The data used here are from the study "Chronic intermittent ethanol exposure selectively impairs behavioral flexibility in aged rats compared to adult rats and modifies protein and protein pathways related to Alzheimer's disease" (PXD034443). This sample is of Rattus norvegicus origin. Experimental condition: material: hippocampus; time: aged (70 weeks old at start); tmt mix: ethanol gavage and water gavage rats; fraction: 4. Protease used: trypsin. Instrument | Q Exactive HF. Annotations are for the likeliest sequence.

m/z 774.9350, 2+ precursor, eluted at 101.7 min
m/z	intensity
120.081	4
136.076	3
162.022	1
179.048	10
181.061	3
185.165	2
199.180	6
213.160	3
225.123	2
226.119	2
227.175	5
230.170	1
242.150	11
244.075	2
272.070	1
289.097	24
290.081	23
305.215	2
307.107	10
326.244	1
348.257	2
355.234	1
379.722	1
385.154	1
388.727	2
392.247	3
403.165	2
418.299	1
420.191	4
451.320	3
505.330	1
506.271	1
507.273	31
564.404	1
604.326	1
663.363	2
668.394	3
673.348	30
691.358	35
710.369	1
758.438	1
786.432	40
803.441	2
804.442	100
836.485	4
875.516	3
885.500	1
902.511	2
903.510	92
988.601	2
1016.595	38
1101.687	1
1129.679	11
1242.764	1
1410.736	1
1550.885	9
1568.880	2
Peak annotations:
179.048,y1
307.107,y2
420.191,y3
392.247,b1
507.273,b2
604.326,b3
691.358,b4
804.442,b5
903.510,b6
1016.595,b7
1129.679,b8
1242.764,b9
289.097,y2-H2O
290.081,y2-NH3
403.165,y3-NH3
673.348,b4-H2O
786.432,b5-H2O
885.500,b6-H2O
663.363,a4
875.516,a6
988.601,a7
1101.687,a8
185.165,internal IV-CO
199.180,internal LL-CO
213.160,internal IV
227.175,internal LL
242.150,internal LQ
326.244,internal IVL
355.234,internal LLQ
305.215,tag ion
Proposed peptide: (tmtpro)-SDPSIVLLLQC(cam)
Chance of being right: 99%
Mass error: +0.0 ppm
Share of listed intensity explained: 90%
Bonds covered: 10 of 10
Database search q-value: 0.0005
Measured neutral mass: 1547.855 Da
Termini: one end was not made by the enzyme
Residues the ladder does not order: none